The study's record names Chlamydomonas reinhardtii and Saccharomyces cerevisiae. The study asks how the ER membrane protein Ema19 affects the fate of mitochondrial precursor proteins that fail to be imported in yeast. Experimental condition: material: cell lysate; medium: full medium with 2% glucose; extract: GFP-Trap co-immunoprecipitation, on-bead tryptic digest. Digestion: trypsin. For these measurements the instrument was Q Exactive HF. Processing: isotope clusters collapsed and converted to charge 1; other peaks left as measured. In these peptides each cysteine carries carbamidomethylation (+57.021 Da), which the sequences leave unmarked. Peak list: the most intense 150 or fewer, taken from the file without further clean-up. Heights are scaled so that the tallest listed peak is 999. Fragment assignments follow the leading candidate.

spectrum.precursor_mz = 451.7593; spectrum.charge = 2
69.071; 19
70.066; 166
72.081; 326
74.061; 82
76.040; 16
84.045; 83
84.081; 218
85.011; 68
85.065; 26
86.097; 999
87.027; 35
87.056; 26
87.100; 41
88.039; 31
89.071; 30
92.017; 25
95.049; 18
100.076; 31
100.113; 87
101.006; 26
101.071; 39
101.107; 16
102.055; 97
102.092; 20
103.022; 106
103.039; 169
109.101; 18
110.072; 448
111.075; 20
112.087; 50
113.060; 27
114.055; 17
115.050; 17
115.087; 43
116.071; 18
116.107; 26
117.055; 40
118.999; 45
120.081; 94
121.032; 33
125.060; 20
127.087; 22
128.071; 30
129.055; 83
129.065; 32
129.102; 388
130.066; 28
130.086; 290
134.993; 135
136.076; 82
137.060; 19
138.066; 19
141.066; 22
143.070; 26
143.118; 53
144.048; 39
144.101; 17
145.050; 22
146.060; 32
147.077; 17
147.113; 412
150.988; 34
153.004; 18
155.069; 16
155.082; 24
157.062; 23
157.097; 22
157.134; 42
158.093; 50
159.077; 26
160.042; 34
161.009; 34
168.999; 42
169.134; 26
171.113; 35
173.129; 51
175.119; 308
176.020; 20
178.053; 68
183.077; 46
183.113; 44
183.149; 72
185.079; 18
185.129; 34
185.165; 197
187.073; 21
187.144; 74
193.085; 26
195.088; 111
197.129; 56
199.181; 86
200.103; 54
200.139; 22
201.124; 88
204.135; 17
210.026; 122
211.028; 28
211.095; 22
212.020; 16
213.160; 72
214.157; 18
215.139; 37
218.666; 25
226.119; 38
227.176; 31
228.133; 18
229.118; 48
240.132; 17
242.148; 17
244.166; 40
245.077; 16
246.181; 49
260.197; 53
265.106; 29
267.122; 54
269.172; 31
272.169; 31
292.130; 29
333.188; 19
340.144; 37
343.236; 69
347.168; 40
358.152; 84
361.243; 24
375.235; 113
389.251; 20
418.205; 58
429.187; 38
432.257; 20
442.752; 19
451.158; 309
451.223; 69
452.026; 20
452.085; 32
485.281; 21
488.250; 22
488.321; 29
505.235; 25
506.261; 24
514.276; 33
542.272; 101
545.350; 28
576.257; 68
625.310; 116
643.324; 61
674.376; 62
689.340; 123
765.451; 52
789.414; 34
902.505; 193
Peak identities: y1 +K 147.113, y2 +I 260.197, y3 +T 361.243, y7 765.451, b2 +HG 195.088, b3 +Y 358.152, b4 +A 429.187, b5 +L 542.272, b6 +T 643.324, y1-H2O 129.102, y1-NH3 130.086, y3-H2O 343.236, b3-H2O 340.144, b6-H2O 625.310, a5 514.276, p-H2O^2 442.752, p 902.505, int GYA 292.130, T immonium 74.061, K-NH3 immonium 84.081, L/I immonium 86.097, K immonium 101.107, H immonium 110.072, Y immonium 136.076, L/I immonium isotope 87.100, H immonium isotope 111.075
Candidates:
  HGYALTIK (99%)
Elemental formula: C42H67N11O11
Monoisotopic mass: 901.5022 Da
Error: +2.1 ppm
Intensity explained: 40%
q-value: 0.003
Protein: Probable alpha-1,6-mannosyltransferase MNN10 (MNN10, P50108)
Species: Saccharomyces cerevisiae
Precursor neutral mass: 901.504 Da
Residues the ladder does not order: none